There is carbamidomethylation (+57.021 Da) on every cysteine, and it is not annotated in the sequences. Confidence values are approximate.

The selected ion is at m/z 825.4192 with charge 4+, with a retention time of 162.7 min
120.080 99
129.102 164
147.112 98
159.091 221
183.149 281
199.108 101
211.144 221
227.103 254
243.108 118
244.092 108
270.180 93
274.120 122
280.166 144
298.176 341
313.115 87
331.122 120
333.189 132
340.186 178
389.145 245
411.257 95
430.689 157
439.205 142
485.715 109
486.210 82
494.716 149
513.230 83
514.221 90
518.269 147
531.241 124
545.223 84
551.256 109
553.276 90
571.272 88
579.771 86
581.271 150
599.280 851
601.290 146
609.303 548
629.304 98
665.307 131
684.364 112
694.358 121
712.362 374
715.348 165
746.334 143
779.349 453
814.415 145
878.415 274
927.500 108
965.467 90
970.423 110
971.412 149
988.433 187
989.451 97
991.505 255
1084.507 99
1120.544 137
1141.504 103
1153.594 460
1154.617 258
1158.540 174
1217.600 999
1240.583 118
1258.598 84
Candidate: QDSLSSQNQLGVLPLSWDIPELVNM[+15.9949]GQWK
Reliability: high
Mods: oxidation on M25; Elemental formula: C146H228N38O47S; Calculated mass: 3297.6340 Da; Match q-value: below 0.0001; Protein match: Complement C3 (C3, P01024); Taxon: Homo sapiens; Neutral mass: 3297.648 Da; Order not shown by the fragments: Q1-D2, L4-S5, S6-Q7, N8-Q9, L10-G11, V12-I19, G26-Q27
Labelled peaks:
120.080 99 ?
129.102 164 y(1)-H2O
147.112 98 y(1)
159.091 221 Imm-W
183.149 281 internal-LP-CO
199.108 101 internal-PE-CO
211.144 221 internal-LP
227.103 254 internal-PE
243.108 118 internal-QN
244.092 108 b(2)
270.180 93 internal-LGV
274.120 122 internal-SW
280.166 144 internal-PLS-H2O
298.176 341 internal-PLS
313.115 87 b(3)-H2O
331.122 120 b(3)
333.189 132 y(2)
340.186 178 internal-IPE
389.145 245 internal-SWD
411.257 95 internal-LPLS
430.689 157 ?
439.205 142 ?
485.715 109 ?
486.210 82 ?
494.716 149 ?
513.230 83 b(5)-H2O
514.221 90 b(5)-NH3
518.269 147 y(4)
531.241 124 b(5)
545.223 84 ?
551.256 109 ?
553.276 90 ?
571.272 88 ?
579.771 86 ?
581.271 150 ?
599.280 851 internal-PLSWD
601.290 146 ?
609.303 548 y(10)²⁺
629.304 98 ?
665.307 131 y(5)
684.364 112 ?
694.358 121 ?
712.362 374 internal-PLSWDI
715.348 165 y(6)-CH4SO
746.334 143 b(7)
779.349 453 y(6)
814.415 145 y(7)-CH4SO
878.415 274 y(7)
927.500 108 y(8)-CH4SO
965.467 90 ?
970.423 110 b(9)-H2O
971.412 149 b(9)-NH3
988.433 187 b(9)
989.451 97 ?
991.505 255 y(8)
1084.507 99 b(10)-NH3
1120.544 137 y(9)
1141.504 103 b(11)-NH3
1153.594 460 y(10)-CH4SO
1154.617 258 ?
1158.540 174 b(11)
1217.600 999 y(10)
1240.583 118 b(12)-NH3
1258.598 84 ?

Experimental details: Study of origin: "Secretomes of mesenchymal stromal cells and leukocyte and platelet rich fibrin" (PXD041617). Organism of origin: Homo sapiens. The study compares the secreted proteome of human bone marrow mesenchymal stromal cells with that of leukocyte- and platelet-rich fibrin, an established growth-factor therapy, in the context of wound healing and regeneration. Conditioned media from three donors per group were analysed by label-free quantitative proteomics, with an additional pooled sample per group. Sample conditions: material: L-PRF conditioned medium; extract: conditioned medium, 3 kDa ultrafiltration. The protease here was trypsin. For these measurements the instrument was LTQ Orbitrap Elite and fragmentation was done by HCD.